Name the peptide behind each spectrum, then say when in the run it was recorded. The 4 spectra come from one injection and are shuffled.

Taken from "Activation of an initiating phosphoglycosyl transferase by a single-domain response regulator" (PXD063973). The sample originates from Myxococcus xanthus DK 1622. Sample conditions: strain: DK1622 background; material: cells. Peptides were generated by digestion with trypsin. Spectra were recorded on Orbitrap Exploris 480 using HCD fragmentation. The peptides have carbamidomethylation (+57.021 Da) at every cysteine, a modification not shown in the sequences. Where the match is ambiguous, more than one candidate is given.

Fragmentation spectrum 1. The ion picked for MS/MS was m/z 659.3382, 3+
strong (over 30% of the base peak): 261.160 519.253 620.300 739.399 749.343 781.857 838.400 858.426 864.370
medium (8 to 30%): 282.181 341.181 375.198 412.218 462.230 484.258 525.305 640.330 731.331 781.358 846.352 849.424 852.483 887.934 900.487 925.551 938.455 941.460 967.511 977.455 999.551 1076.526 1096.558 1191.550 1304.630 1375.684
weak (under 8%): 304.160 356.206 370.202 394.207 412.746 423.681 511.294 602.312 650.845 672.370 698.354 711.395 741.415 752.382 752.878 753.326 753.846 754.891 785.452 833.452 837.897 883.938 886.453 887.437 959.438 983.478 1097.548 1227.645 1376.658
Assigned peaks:
304.160,y2 +ER
375.198,y3 +A
462.230,y4 +S
519.253,y5 +G
620.300,y6 +T
749.343,y7 +E
864.370,y8 +D
977.455,y9 +I
1076.526,y10 +V
1191.550,y11 +D
1304.630,y12 +I
752.382,y14^2+ +KA
858.426,y16^2+ +PD
261.160,b2 +FL
672.370,b6
785.452,b7 +I
900.487,b8 +D
999.551,b9 +V
731.331,y7-H2O
846.352,y8-H2O
423.681,y8-H2O^2+
959.438,y9-H2O
849.424,y16-H2O^2+
341.181,PDK internal
412.218,PDKA internal
525.305,PDKAI internal
640.330,PDKAID internal
752.878,y14^2+ isotope
Top hit: FLPDKAIDVIDETGSAER
P(correct): 99%
Retention time: 27.1 min

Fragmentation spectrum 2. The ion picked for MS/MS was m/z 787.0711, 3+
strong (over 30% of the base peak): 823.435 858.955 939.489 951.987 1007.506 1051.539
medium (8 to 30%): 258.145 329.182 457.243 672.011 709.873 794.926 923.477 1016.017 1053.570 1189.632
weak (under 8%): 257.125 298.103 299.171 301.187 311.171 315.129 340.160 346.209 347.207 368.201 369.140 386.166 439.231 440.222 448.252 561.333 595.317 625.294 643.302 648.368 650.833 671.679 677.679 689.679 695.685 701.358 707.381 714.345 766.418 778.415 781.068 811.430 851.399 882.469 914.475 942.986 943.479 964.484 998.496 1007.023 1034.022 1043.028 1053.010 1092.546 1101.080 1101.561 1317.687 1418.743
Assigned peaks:
347.207,y3 +TAR
448.252,y4 +T
561.333,y5 +I
648.368,y6 +S
811.430,y7 +Y
882.469,y8 +A
939.489,y9 +G
1189.632,y11 +HI
595.317,y11^2+
1317.687,y12 +Q
1418.743,y13 +T
709.873,y13^2+
766.418,y14^2+ +I
794.926,y15^2+ +G
823.435,y16^2+ +G
858.955,y17^2+ +A
923.477,y18^2+ +E
951.987,y19^2+ +G
1016.017,y20^2+ +Q
1051.539,y21^2+ +A
1101.080,y22^2+ +V
258.145,b3 +ASV
329.182,b4 +A
457.243,b5 +Q
643.302,b7 +GE
714.345,b8 +A
650.833,y12-NH3^2+
701.358,y13-NH3^2+
914.475,y18-H2O^2+
942.986,y19-H2O^2+
943.479,y19-NH3^2+
1007.506,y20-NH3^2+
1043.028,y21-NH3^2+
1092.546,y22-NH3^2+
311.171,b4-H2O
439.231,b5-H2O
625.294,b7-H2O
998.496,b21-NH3^2+
301.187,a4
781.068,precursor-H2O^3+
257.125,AQG internal
299.171,VAQ internal
315.129,QGE internal
386.166,AQGE internal
Top hit: ASVAQGEAGGITQHIGAYSITTAR
P(correct): 99%
Retention time: 23.4 min

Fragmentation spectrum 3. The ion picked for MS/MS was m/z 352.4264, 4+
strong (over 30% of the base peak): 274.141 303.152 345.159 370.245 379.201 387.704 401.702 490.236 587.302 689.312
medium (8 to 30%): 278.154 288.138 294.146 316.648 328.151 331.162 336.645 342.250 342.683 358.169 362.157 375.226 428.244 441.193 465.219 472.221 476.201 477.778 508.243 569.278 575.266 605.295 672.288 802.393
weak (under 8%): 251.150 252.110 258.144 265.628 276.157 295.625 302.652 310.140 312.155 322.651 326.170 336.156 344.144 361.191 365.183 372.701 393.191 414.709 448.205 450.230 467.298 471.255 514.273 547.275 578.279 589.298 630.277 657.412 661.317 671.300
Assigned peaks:
278.154,y2 +MK
379.201,y3 +T
508.243,y4 +E
605.295,y5 +P
303.152,y5^2+
362.157,b3 +SHH
476.201,b4 +N
575.266,b5 +V
288.138,b5^2+
316.648,b6^2+ +G
689.312,b7 +G
345.159,b7^2+
802.393,b8 +L
401.702,b8^2+
450.230,b9^2+ +P
361.191,y3-H2O
490.236,y4-H2O
294.146,y5-H2O^2+
344.144,b3-H2O
671.300,b7-H2O
672.288,b7-NH3
336.156,b7-H2O^2+
336.645,b7-NH3^2+
393.191,b8-NH3^2+
448.205,a4
547.275,a5
661.317,a7
252.110,HN internal
310.140,PET-H2O internal
328.151,PET internal
Top hit: SHHNVGGLPETMK
P(correct): 99%
Apparently also in the isolation window: KAGLPPDVEK, 3+, precursor 351.87. Ions: y2 276.157, b4 370.245, y3 375.226, b5 467.298, y5 587.302
Retention time: 12.6 min

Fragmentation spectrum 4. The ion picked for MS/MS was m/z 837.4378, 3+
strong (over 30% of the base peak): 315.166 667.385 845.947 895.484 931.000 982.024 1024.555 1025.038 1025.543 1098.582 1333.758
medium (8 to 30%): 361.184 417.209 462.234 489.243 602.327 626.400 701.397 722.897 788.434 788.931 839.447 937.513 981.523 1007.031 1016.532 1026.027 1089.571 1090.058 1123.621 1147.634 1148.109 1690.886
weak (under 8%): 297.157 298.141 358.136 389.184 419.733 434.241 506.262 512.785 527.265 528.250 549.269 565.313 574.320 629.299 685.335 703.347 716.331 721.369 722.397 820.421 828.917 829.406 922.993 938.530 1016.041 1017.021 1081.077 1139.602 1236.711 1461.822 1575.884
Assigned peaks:
361.184,y3 +GER
489.243,y4 +Q
602.327,y5 +L
701.397,y6 +V
419.733,y7^2+ +H
937.513,y8 +V
1024.555,y9 +S
512.785,y9^2+
1123.621,y10 +V
1236.711,y11 +L
1333.758,y12 +P
667.385,y12^2+
1461.822,y13 +Q
788.434,y14^2+ +N
1690.886,y15 +D
845.947,y15^2+
895.484,y16^2+ +V
931.000,y17^2+ +A
981.523,y18^2+ +T
1025.038,y19^2+ +S
1098.582,y20^2+ +F
1148.109,y21^2+ +V
315.166,b3 +SQV
462.234,b4 +F
549.269,b5 +S
820.421,b8 +TAV
722.897,y13-NH3^2+
1016.041,y19-H2O^2+
1016.532,y19-NH3^2+
1089.571,y20-H2O^2+
1090.058,y20-NH3^2+
1139.602,y21-NH3^2+
297.157,b3-H2O
298.141,b3-NH3
703.347,b7-H2O
434.241,a4
358.136,DNQ internal
788.931,y14^2+ isotope
982.024,y18^2+ isotope
1025.543,y19^2+ isotope
Top hit: SQVFSTAVDNQPLVSVHVLQGER
P(correct): 99%
Retention time: 28.9 min